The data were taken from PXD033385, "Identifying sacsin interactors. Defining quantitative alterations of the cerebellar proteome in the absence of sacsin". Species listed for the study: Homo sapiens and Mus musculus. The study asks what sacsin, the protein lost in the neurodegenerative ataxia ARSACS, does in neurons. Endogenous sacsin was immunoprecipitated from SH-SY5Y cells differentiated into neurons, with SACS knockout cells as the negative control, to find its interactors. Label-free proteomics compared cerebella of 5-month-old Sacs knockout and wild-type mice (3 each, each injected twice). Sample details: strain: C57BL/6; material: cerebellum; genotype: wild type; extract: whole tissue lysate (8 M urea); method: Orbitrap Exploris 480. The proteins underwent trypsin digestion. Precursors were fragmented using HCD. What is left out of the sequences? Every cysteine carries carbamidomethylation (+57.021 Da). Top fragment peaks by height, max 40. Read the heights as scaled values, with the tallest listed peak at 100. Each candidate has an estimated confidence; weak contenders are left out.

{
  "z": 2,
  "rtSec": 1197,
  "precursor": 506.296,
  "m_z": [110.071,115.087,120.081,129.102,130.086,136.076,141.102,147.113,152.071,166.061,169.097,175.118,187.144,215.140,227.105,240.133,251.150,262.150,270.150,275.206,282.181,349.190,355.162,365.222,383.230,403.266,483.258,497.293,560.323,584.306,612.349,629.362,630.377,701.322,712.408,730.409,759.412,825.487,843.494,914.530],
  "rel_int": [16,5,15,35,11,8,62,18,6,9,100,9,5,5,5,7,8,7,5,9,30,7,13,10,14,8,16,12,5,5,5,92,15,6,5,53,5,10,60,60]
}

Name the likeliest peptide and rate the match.
PALTPEQKK (prob. 0.99)

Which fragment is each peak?
147.113 -> y1, 275.206 -> y2, 403.266 -> y3, 629.362 -> y5, 730.409 -> y6, 843.494 -> y7, 914.530 -> y8, 169.097 -> b2, 282.181 -> b3, 383.230 -> b4, 129.102 -> y1-H2O, 130.086 -> y1-NH3, 825.487 -> y7-H2O, 365.222 -> b4-H2O, 141.102 -> a2, 497.293 -> precursor-H2O++, 187.144 -> internal-LT-CO, 215.140 -> internal-LT, 227.105 -> internal-PE, 355.162 -> internal-PEQ, 483.258 -> internal-PEQK

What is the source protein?
Fructose-bisphosphate aldolase A (ALDOA, P04075, Homo sapiens), residues 6 to 14; it is shared, with other genes numbering 3.